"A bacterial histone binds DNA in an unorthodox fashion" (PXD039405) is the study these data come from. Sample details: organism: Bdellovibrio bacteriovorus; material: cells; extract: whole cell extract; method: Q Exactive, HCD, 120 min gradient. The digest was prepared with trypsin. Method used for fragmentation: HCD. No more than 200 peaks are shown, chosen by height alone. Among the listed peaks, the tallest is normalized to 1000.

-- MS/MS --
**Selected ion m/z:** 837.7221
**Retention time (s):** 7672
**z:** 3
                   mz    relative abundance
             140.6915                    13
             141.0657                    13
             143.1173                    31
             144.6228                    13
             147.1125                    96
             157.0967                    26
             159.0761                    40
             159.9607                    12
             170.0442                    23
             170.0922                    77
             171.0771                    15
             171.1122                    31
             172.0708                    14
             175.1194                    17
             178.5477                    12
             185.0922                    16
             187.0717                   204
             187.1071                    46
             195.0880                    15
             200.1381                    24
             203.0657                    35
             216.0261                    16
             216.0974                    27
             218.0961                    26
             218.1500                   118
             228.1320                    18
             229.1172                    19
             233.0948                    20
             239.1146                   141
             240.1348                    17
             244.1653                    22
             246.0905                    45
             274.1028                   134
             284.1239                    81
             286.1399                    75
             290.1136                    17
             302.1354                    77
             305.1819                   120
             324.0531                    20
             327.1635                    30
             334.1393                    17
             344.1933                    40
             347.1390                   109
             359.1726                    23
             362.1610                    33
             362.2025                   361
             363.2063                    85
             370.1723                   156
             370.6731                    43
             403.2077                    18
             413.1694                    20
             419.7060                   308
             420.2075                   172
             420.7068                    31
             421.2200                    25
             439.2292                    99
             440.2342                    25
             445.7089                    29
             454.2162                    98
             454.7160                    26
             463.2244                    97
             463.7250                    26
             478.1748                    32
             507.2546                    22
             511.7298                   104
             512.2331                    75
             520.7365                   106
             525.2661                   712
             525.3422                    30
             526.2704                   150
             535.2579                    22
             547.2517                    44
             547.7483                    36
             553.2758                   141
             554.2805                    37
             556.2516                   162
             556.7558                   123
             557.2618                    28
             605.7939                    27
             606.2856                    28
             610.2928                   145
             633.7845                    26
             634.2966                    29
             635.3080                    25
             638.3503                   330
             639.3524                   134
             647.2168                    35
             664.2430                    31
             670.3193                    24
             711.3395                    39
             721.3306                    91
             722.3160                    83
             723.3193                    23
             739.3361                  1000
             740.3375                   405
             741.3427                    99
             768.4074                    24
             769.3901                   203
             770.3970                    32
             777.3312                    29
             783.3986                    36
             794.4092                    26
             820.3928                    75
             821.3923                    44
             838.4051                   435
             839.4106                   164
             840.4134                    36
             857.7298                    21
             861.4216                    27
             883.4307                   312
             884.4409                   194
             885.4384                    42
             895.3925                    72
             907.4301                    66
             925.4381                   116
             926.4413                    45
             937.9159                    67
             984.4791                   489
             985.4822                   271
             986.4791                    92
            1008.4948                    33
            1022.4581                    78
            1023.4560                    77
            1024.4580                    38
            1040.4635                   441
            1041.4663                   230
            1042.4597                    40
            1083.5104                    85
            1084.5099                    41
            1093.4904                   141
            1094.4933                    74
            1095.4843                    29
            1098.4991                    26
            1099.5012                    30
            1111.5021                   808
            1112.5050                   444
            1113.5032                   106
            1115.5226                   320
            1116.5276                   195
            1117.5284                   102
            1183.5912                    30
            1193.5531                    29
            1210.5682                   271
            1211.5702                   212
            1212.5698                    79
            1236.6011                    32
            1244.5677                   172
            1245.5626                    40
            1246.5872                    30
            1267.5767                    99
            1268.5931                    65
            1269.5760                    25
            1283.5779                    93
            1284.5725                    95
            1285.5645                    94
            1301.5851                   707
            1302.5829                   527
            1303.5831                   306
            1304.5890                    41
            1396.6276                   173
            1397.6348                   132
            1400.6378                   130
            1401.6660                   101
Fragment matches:
147.1125  y1
218.1500  y2
305.1819  y3
362.2025  y4
525.2661  y5
638.3503  y6
769.3901  y7
883.4307  y8
984.4791  y9
1115.5226  y10
1244.5677  y11
1301.5851  y12
239.1146  b2
439.2292  b4
553.2758  b5
610.2928  b6
739.3361  b7
370.1723  b7++
419.7060  b8++
925.4381  b9
463.2244  b9++
1040.4635  b10
520.7365  b10++
1111.5021  b11
556.2516  b11++
1210.5682  b12
605.7939  b12++
1267.5767  b13
634.2966  b13++
1396.6276  b14
200.1381  y2-H2O
344.1933  y4-H2O
507.2546  y5-H2O
1098.4991  y10-NH3
1283.5779  y12-H2O
1284.5725  y12-NH3
421.2200  b4-H2O
535.2579  b5-H2O
721.3306  b7-H2O
722.3160  b7-NH3
820.3928  b8-H2O
907.4301  b9-H2O
454.2162  b9-H2O++
1022.4581  b10-H2O
511.7298  b10-H2O++
547.2517  b11-H2O++
1193.5531  b12-NH3
711.3395  a7
1083.5104  a11
141.0657  SA-H2O internal
143.1173  AV-CO internal
157.0967  VG internal
159.0761  SA internal
171.1122  AV internal
172.0708  NG internal
187.0717  GE internal
187.1071  VS internal
203.0657  SD internal
216.0974  TN internal
218.0961  NM-CO internal
228.1320  IN internal
229.1172  EV internal
233.0948  MT internal
246.0905  NM internal
274.1028  SDA internal
284.1239  VSD-H2O internal
286.1399  GEV internal
302.1354  VSD internal
347.1390  MTN internal
359.1726  NMI internal
478.1748  MTNM internal
363.2063  y4 iso1
370.6731  b7++ iso1
420.2075  b8++ iso1
420.7068  b8++ iso2
440.2342  b4 iso1
454.7160  b9-H2O++ iso1
463.7250  b9++ iso1
512.2331  b10-H2O++ iso1
526.2704  y5 iso1
547.7483  b11-H2O++ iso1
554.2805  b5 iso1
556.7558  b11++ iso1
557.2618  b11++ iso2
639.3524  y6 iso1
723.3193  b7-NH3 iso1
740.3375  b7 iso1
741.3427  b7 iso2
770.3970  y7 iso1
821.3923  b8-H2O iso1
884.4409  y8 iso1
885.4384  y8 iso2
926.4413  b9 iso1
985.4822  y9 iso1
986.4791  y9 iso2
1023.4560  b10-H2O iso1
1024.4580  b10-H2O iso2
1041.4663  b10 iso1
1084.5099  a11 iso1
1099.5012  y10-NH3 iso1
1112.5050  b11 iso1
1113.5032  b11 iso2
1116.5276  y10 iso1
1117.5284  y10 iso2
1211.5702  b12 iso1
1212.5698  b12 iso2
1245.5626  y11 iso1
1302.5829  y12 iso1
1303.5831  y12 iso2
1304.5890  y12 iso3
1397.6348  b14 iso1
Top candidate: HTSINGEVSDAVGEMTNMIYGSAK
Confidence: 0.99
Mods: none
Monoisotopic mass: 2510.1417 Da
Bonds covered: 21 of 23
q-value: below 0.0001
Protein: Putative chemotaxis protein CheX (cheX, Q6MM24)
Protein positions: 90-113
Species: Bdellovibrio bacteriovorus
Residues whose order the peaks leave open: H1-T2, S3-I4